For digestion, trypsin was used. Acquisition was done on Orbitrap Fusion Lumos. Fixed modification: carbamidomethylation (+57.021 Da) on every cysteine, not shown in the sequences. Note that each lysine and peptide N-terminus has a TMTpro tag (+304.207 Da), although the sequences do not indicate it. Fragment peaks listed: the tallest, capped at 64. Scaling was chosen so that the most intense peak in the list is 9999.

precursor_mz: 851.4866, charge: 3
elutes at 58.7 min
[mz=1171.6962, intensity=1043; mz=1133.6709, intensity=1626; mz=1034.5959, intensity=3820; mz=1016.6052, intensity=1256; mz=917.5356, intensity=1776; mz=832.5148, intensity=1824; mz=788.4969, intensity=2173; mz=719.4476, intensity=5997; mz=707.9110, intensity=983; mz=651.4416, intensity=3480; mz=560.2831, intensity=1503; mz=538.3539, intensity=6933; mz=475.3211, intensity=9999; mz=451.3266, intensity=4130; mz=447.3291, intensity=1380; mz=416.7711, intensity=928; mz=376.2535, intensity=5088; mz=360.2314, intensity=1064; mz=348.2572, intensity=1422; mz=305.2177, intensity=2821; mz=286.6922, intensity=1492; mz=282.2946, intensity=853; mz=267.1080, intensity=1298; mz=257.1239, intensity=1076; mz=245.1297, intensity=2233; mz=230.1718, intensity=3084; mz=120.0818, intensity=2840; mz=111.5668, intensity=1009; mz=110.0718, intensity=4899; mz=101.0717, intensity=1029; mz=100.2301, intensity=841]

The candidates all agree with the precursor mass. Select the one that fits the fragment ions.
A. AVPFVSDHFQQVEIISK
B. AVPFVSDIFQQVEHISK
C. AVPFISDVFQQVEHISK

C, peptide AVPFISDVFQQVEHISK. Ion types: b and y; matched: 6 for A, 10 for B and 12 for C.

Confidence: 99%
Assignments:
ion	m/z
Imm-Q	101.0717
Imm-H	110.0718
Imm-F	120.0818
internal-PF	245.1297
internal-QQ	257.1239
internal-EH	267.1080
intact tag	305.2177
a1	348.2572
b1	376.2535
a2	447.3291
y1	451.3266
b2	475.3211
y2	538.3539
y3	651.4416
b4	719.4476
y4	788.4969
b5	832.5148
y5	917.5356
y6	1016.6052
b7	1034.5959
b8	1133.6709